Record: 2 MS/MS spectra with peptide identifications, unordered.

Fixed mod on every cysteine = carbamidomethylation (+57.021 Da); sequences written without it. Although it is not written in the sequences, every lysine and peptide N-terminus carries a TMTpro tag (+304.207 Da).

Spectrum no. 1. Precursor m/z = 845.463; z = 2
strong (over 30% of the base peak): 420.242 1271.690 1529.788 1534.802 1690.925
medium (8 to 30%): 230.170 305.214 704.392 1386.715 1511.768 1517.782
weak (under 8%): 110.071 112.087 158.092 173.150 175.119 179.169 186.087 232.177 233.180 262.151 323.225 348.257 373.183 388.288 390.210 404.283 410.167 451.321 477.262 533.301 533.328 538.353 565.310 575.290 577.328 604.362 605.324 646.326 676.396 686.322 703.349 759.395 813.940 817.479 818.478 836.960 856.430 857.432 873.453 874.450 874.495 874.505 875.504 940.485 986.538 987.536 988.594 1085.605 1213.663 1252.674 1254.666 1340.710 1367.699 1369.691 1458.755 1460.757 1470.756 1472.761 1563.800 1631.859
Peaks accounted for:
m/z 420.242: b1
m/z 704.392: b4
m/z 305.214: whole tag
m/z 175.119: y1
m/z 703.349: y7
m/z 605.324: b3
m/z 873.453: y9
m/z 1085.605: y11
m/z 676.396: a4
m/z 686.322: y7-NH3
m/z 1252.674: y13-H2O
m/z 986.538: y10
m/z 575.290: y5
m/z 817.479: b5
m/z 186.087: internal GAG
m/z 477.262: b2
m/z 1213.663: y12
m/z 577.328: a3
m/z 158.092: y1-NH3
m/z 112.087: Imm-R-NH3
m/z 373.183: y3-NH3
m/z 856.430: y9-NH3
m/z 262.151: y2
m/z 874.495: b6
m/z 646.326: y6
m/z 390.210: y3
Suggested sequence: N(deam)GQVIGIGAGQQSR
Confidence: 99%
Explained intensity: 25%
Backbone bonds with an ion: 12 of 13
Residues the ladder does not order: G10-Q11

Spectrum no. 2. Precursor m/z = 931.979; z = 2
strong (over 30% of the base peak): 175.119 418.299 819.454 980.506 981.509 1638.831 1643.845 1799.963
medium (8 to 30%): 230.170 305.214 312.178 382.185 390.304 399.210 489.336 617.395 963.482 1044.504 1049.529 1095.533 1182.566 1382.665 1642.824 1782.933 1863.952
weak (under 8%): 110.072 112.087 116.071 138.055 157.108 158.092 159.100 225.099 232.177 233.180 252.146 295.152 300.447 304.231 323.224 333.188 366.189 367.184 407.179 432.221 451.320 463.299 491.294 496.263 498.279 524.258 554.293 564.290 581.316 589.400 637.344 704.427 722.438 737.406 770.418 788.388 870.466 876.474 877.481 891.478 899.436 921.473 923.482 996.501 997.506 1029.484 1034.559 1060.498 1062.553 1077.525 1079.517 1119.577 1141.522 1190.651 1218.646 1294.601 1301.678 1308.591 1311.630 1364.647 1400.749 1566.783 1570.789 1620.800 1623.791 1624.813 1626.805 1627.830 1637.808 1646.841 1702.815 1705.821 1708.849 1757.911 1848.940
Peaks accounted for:
m/z 980.506: y9-CH4SO
m/z 175.119: y1
m/z 418.299: b1
m/z 819.454: b5
m/z 1044.504: y9
m/z 489.336: b2
m/z 390.304: a1
m/z 305.214: whole tag
m/z 617.395: b3
m/z 1095.533: y10-CH4SO
m/z 1182.566: y11-CH4SO
m/z 382.185: y3-NH3
m/z 399.210: y3
m/z 312.178: y2
m/z 704.427: b4
m/z 110.072: Imm-H
m/z 498.279: y4
m/z 1190.651: a9
m/z 581.316: y5-CH4SO
m/z 737.406: y7-CH4SO
m/z 1119.577: b8
m/z 923.482: y8-CH4SO
m/z 1062.553: b7
m/z 1218.646: b9
m/z 295.152: y2-NH3
m/z 589.400: a3
m/z 1034.559: a7
m/z 158.092: y1-NH3
m/z 1301.678: b10-CH4SO
m/z 1400.749: b11-CH4SO
m/z 112.087: Imm-R-NH3
m/z 1141.522: y10-H2O
m/z 876.474: b6
m/z 157.108: y1-H2O
Suggested sequence: LAQSN(deam)GWGVM(ox)VSHR
Confidence: 99%
Explained intensity: 43%
Backbone bonds with an ion: 13 of 13
Residues the ladder does not order: none

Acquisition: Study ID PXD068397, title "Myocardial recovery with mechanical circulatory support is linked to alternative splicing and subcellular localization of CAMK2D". Species: Homo sapiens. Heart tissue reduced/alkylated (TCEP, chloroacetamide), SP3 Lys-C/trypsin digestion, TiO2 then Fe-NTA phosphopeptide enrichment, TMTpro labelling, high-pH reversed-phase fractionation into 12 fractions, nanoLC C18 on Q Exactive HF-X, DDA top15 HCD. The peptides come from proteins digested with trypsin. For these measurements the instrument was Q Exactive HF-X. Peaks come from MaxQuant's processed lists, in which most multiply charged fragments are given as 1+.